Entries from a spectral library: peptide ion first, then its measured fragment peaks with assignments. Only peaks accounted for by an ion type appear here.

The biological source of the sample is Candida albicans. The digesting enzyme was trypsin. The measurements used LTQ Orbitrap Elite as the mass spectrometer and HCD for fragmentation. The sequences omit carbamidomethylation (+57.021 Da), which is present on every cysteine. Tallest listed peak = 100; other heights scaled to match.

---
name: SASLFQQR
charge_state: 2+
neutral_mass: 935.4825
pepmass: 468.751
mz: [101.072, 112.088, 120.082, 131.082, 158.093, 159.077, 175.120, 228.099, 246.110, 286.152, 303.180, 431.238, 561.282, 578.308, 691.392, 778.424]
intensity: [10, 9, 54, 100, 18, 61, 90, 29, 18, 12, 13, 32, 8, 93, 27, 72]
annotation: ["imm Q", "imm R-NH3", "imm F", "a2", "y1-NH3", "b2", "y1", "b3-H2O", "b3", "y2-NH3", "y2", "y3", "y4-NH3", "y4", "y5", "y6"]
Conf.: 99%

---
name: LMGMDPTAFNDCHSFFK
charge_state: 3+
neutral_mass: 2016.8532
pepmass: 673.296
mz: [104.054, 110.072, 120.082, 129.103, 130.087, 147.114, 217.138, 245.133, 294.183, 302.153, 314.135, 528.289, 735.831, 825.372, 1054.445, 1201.519, 1272.551]
intensity: [26, 42, 100, 73, 30, 54, 76, 16, 19, 15, 11, 11, 23, 10, 14, 15, 14]
annotation: ["imm M", "imm H", "imm F", "y1-H2O", "y1-NH3", "y1", "a2", "b2", "y2", "b3", "int. DPT", "y4", "y12²⁺", "y6", "y8", "y9", "y10"]
Conf.: 99%

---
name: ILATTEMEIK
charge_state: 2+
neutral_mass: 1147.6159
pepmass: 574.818
mz: [102.056, 104.054, 129.103, 130.087, 147.114, 199.182, 227.177, 260.198, 520.283, 750.375, 851.419, 922.462, 1035.544]
intensity: [14, 19, 51, 24, 43, 100, 49, 18, 15, 17, 18, 48, 12]
annotation: ["imm E", "imm M", "y1-H2O", "y1-NH3", "y1", "a2", "b2", "y2", "y4", "y6", "y7", "y8", "y9"]
Conf.: 99%

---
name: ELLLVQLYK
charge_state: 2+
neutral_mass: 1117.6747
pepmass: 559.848
mz: [101.072, 102.056, 129.103, 130.087, 136.077, 147.114, 215.140, 225.124, 243.135, 310.178, 338.211, 341.220, 423.262, 533.314, 534.299, 551.321, 650.392, 763.476, 876.564]
intensity: [18, 23, 59, 35, 72, 60, 100, 16, 37, 30, 13, 35, 19, 8, 16, 19, 44, 31, 18]
annotation: ["imm Q", "a1", "y1-H2O", "y1-NH3", "imm Y", "y1", "a2", "b2-H2O", "b2", "y2", "b3-H2O", "int. LVQ", "y3", "y4-H2O", "y4-NH3", "y4", "y5", "y6", "y7"]
Conf.: 99%

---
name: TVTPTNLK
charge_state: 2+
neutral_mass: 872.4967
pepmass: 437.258
mz: [129.103, 130.087, 147.114, 171.114, 173.130, 181.099, 183.114, 199.109, 200.141, 201.125, 216.099, 228.136, 260.199, 286.675, 295.142, 313.153, 357.215, 374.242, 414.202, 426.239, 475.290, 572.345, 655.384, 673.392]
intensity: [30, 11, 15, 5, 100, 2, 2, 3, 2, 26, 3, 3, 3, 6, 3, 7, 3, 12, 5, 4, 7, 18, 3, 23]
annotation: ["y1-H2O", "y1-NH3", "y1", "int. TP-CO", "a2", "int. TP-H2O", "b2-H2O", "int. TP", "int. NL-CO", "b2", "int. TN", "int. NL", "y2", "y5²⁺", "int. PTN-H2O", "int. PTN", "y3-NH3", "y3", "int. TPTN", "int. PTNL", "y4", "y5", "y6-H2O", "y6"]
Conf.: 99%